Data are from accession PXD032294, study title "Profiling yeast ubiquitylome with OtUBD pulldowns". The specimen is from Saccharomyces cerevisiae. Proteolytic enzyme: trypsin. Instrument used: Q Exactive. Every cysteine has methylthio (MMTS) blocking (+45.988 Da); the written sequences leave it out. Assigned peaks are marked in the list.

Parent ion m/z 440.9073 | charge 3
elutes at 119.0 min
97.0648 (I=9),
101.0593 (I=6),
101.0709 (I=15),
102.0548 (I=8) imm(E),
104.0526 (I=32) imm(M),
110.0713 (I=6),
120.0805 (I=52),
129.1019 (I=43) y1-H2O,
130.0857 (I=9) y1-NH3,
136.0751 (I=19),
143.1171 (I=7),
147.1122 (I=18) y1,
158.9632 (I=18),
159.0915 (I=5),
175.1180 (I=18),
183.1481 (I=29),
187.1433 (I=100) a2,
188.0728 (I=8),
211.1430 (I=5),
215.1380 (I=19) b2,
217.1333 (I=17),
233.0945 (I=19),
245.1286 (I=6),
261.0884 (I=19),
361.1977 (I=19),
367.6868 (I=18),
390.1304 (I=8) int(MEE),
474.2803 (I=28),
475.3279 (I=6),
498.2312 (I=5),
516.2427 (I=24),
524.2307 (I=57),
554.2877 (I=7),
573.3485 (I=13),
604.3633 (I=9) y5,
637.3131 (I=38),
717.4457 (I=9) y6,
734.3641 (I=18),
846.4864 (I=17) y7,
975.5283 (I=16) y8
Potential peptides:
  TLMEEIESLKK - very high
Modified residues: none
Formula: C57H101N13O20S
Monoisotopic mass: 1319.7007 Da
Bond coverage: 6 of 10
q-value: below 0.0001
Order not fixed by the main ion series: T1-L2, E7-K10